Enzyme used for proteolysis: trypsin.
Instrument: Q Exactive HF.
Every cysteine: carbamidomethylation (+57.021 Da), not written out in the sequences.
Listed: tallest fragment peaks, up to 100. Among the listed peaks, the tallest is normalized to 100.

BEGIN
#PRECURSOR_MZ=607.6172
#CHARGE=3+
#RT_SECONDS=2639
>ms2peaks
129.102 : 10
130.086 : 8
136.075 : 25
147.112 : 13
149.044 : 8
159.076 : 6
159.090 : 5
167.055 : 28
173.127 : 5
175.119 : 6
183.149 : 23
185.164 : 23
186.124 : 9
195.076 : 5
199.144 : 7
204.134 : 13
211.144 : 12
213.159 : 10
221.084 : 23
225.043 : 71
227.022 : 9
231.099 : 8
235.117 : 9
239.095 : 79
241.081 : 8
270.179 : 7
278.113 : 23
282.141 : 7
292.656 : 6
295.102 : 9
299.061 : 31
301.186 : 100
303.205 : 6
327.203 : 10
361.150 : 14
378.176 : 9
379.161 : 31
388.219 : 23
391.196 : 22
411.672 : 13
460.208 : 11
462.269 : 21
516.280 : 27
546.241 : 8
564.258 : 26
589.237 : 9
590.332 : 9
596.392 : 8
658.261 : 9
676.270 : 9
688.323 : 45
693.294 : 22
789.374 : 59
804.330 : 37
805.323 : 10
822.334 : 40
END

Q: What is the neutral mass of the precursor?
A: M = (m/z − 1.00728) × 3 = 1819.830 Da.

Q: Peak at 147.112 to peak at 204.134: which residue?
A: The observed gap, 57.022, agrees with the residue mass of glycine (G), 57.021.

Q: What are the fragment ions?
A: 147.112 y1+ +K, 204.134 y2+ +G, 301.186 y3+ +P, 388.219 y4+ +S, 516.280 y6+ +GA, 688.323 y8+ +GD, 789.374 y9+ +T, 822.334 b7+, 411.672 b7++, 129.102 y1-H2O+, 130.086 y1-NH3+, 186.124 y2-H2O+, 241.081 b2-H2O+, 589.237 b5-H2O+, 676.270 b6-H2O+, 804.330 b7-H2O+, 231.099 a2+

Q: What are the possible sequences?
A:
1. EEPHNSQPLTGDGASPGK | 99%